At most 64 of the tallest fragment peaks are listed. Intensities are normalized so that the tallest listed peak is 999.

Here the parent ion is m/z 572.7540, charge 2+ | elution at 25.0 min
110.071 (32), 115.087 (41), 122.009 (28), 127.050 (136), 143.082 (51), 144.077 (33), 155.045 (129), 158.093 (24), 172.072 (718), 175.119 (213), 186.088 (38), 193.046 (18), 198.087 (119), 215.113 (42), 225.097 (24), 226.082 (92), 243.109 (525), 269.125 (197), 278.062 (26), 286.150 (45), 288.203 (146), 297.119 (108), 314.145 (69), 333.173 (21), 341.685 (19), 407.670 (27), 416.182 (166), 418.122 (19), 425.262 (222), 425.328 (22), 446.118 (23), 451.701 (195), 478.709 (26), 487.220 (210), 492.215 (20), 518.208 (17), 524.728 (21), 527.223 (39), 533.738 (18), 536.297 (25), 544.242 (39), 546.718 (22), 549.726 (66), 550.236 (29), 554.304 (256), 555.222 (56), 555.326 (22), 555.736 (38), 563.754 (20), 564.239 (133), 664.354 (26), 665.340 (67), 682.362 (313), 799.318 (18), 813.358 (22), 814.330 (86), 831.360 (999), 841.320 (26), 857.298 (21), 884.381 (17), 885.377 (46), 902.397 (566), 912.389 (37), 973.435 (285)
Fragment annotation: 110.071 -> immonium H, 115.087 -> int(AA-CO), 143.082 -> int(AA), 144.077 -> a2, 155.045 -> b2-NH3, 158.093 -> y1-NH3, 172.072 -> b2, 175.119 -> y1, 186.088 -> int(NA), 215.113 -> a3, 225.097 -> b3-H2O, 226.082 -> b3-NH3, 243.109 -> b3, 278.062 -> int(C(mmts)Q), 286.150 -> a4, 288.203 -> y2, 297.119 -> b4-NH3, 314.145 -> b4, 333.173 -> y5-NH3++, 341.685 -> y5++, 407.670 -> y6-NH3++, 416.182 -> y6++, 425.262 -> y3, 446.118 -> b5-NH3, 451.701 -> y7++, 478.709 -> y8-NH3++, 487.220 -> y8++, 536.297 -> y4-H2O, 544.242 -> y9++, 554.304 -> y4, 564.239 -> parent-NH3++, 664.354 -> y5-H2O, 665.340 -> y5-NH3, 682.362 -> y5, 814.330 -> y6-NH3, 831.360 -> y6, 857.298 -> b8, 884.381 -> y7-H2O, 885.377 -> y7-NH3, 902.397 -> y7, 973.435 -> y8
Interpretation: GNAAC(mmts)QEHLR (very high, 99%)
Monoisotopic mass: 1143.4913 Da
Precursor error: +1.8 ppm
Explained intensity: 86%
Bond coverage: 9 of 9
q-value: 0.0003

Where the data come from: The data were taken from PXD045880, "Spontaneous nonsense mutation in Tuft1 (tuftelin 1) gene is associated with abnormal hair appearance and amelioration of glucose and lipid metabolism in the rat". Species: Rattus norvegicus. Sample details: strain: BXH6 recombinant inbred; material: liver; genotype: wild type. Digestion of the proteins employed trypsin. Note that the data were acquired on Orbitrap Exploris 480 with HCD fragmentation.